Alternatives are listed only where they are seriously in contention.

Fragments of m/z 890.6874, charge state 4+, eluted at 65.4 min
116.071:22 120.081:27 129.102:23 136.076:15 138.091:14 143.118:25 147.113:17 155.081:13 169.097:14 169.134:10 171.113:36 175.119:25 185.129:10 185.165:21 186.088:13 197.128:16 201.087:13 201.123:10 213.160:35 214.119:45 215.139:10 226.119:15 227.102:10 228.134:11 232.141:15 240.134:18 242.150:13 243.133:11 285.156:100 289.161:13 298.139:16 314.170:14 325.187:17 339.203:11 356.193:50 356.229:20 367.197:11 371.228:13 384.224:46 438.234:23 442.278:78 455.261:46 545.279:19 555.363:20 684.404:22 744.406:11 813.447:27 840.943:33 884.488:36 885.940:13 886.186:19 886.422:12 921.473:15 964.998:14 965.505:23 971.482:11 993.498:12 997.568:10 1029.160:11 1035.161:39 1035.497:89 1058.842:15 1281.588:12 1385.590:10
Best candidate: VNAVAPGAVDTNM(+15.99)M(+15.99)NQFTPAEKEEIADEIPIGR
Match confidence: 80%
Measured neutral mass: 3558.720 Da
Ion assignments: {"y1": 175.12, "y2": 232.14, "y4": 442.28, "y5": 555.36, "y6": 684.40, "b2": 214.12, "b3": 285.16, "b4": 384.22, "b5": 455.26, "b4-NH3": 367.20, "b5-NH3": 438.23, "a4": 356.23, "prec-H2O(4+)": 886.19, "prec-NH3(4+)": 886.42, "int(APG)": 226.12, "int(GAV)": 228.13, "int(AVA)": 242.15, "int(PAE)": 298.14, "int(EIA)": 314.17, "int(VAPG)": 325.19, "int(AVAP)": 339.20, "int(NAVA)": 356.19, "immonium F": 120.08}

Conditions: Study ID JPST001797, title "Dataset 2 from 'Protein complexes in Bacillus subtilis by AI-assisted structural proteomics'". Organism(s): Bacillus subtilis subsp. subtilis str. 168. Recorded for this sample: strain: 168; material: cell debris (insoluble fraction); treatment: in-cell crosslinking with DSSO; fraction: SCX 1, SEC 6. Digestion enzyme: trypsin. Instrument | Q Exactive HF.